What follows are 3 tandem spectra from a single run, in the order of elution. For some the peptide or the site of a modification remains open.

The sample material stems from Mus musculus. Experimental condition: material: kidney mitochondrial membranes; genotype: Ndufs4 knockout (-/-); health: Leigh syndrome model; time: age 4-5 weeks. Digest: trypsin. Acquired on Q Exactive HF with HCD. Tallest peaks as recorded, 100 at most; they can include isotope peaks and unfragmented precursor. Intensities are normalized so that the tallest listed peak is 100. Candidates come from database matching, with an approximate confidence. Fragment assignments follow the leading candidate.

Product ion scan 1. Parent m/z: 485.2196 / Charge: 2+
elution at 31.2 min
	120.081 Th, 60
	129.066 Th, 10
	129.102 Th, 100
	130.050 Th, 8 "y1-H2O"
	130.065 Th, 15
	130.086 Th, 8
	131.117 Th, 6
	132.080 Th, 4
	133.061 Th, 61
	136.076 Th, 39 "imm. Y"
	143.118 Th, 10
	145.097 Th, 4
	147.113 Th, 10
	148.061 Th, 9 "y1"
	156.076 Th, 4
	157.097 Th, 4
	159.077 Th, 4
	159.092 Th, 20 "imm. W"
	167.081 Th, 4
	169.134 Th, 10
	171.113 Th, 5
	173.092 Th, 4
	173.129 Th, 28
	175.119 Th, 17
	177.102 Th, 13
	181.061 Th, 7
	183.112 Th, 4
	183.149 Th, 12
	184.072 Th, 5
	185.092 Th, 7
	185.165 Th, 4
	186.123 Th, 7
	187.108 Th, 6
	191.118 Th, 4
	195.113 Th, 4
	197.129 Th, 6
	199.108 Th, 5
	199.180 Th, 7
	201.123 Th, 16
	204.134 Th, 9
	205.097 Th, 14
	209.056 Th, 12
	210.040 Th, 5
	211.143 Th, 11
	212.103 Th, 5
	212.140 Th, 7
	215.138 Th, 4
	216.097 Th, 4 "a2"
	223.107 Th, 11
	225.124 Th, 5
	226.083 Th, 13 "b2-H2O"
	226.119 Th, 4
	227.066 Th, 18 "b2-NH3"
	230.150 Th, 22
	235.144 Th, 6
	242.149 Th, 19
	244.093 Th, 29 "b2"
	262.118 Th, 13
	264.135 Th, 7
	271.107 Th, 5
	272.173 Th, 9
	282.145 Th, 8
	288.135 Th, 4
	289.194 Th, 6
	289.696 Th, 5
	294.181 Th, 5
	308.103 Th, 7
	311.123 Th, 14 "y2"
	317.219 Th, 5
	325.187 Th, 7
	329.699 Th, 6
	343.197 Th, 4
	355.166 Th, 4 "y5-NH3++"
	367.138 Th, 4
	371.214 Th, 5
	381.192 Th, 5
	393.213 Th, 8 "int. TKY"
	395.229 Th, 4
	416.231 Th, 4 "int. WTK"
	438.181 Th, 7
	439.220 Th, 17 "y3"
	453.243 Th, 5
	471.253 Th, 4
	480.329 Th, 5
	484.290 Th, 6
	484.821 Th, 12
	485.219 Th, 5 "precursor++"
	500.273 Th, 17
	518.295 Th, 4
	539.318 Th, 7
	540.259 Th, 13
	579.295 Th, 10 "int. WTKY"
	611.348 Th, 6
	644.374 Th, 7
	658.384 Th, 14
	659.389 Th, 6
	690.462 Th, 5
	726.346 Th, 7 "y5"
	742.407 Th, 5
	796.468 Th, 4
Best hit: DQWTKYE
Confidence: weak

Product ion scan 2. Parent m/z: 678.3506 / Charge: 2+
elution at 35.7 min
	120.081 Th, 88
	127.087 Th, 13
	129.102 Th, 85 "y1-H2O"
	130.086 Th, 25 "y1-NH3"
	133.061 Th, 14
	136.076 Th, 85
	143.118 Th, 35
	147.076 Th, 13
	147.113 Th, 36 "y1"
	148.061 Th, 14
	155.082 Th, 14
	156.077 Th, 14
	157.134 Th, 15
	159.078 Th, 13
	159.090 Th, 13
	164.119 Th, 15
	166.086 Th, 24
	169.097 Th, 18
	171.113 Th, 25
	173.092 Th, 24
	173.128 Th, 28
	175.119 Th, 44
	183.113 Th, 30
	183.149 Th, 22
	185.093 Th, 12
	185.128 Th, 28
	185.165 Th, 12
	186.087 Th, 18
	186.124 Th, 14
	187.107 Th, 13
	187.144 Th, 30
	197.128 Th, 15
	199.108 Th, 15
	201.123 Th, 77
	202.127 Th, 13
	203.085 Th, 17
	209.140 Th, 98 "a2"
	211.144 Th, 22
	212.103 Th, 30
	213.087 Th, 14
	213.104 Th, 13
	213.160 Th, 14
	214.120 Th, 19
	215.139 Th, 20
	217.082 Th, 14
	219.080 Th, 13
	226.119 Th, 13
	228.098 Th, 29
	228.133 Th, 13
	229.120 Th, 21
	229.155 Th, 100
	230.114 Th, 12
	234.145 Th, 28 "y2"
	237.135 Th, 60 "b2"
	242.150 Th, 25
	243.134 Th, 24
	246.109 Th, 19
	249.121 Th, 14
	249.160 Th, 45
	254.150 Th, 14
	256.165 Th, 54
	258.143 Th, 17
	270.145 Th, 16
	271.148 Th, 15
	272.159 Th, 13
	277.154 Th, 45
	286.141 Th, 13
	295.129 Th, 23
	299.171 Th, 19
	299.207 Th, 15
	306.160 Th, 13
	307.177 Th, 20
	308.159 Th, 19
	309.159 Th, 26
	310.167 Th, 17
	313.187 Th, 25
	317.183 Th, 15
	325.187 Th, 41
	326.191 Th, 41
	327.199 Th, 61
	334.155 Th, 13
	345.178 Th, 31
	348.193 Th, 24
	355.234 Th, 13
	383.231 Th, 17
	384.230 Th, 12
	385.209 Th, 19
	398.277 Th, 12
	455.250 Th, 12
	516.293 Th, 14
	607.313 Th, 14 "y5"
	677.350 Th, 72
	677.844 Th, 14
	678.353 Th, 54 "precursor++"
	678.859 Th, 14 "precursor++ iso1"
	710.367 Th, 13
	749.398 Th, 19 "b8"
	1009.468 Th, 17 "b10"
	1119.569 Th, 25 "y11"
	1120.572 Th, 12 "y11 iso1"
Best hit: HVGGIGIDMEISK
Confidence: weak

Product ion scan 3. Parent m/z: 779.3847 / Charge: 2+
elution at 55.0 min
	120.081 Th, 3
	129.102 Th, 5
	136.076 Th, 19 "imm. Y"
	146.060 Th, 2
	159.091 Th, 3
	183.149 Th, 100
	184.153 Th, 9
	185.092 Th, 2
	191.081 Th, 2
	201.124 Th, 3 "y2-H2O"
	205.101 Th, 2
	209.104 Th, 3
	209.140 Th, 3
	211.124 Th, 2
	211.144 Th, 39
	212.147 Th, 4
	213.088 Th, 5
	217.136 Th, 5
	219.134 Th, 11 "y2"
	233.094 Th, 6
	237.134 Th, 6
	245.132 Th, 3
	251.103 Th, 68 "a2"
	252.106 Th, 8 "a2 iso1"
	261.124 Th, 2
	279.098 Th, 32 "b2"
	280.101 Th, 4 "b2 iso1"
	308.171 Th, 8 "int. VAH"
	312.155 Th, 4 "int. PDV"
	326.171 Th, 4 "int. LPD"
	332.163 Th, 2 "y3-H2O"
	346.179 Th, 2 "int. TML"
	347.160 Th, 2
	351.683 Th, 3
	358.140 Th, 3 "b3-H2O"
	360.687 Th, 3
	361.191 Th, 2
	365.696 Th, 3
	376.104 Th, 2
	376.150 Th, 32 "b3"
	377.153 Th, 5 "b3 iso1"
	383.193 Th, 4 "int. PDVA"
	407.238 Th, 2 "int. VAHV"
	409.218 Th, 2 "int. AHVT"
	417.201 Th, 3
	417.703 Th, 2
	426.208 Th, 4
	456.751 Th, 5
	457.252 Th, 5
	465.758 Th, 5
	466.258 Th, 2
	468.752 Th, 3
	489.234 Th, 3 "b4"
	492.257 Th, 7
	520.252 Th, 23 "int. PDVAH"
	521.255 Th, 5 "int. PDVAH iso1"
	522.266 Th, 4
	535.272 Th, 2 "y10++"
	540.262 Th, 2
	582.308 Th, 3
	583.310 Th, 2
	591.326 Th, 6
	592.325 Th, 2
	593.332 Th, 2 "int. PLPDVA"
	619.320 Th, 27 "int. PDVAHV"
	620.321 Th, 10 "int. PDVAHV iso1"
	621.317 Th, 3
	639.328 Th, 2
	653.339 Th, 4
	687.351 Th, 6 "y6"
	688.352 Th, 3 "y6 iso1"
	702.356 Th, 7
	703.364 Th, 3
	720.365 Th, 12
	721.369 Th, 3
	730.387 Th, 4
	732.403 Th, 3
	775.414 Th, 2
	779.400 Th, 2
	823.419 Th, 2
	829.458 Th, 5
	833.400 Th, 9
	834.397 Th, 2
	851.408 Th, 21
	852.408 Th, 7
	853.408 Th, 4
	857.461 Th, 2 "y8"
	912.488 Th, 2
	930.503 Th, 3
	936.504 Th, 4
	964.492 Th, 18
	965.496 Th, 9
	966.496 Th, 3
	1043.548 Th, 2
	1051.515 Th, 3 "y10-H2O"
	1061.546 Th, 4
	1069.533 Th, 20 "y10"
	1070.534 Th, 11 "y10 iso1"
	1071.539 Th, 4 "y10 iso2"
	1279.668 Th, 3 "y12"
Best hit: DYPLPDVAHVTMLS
Confidence: moderate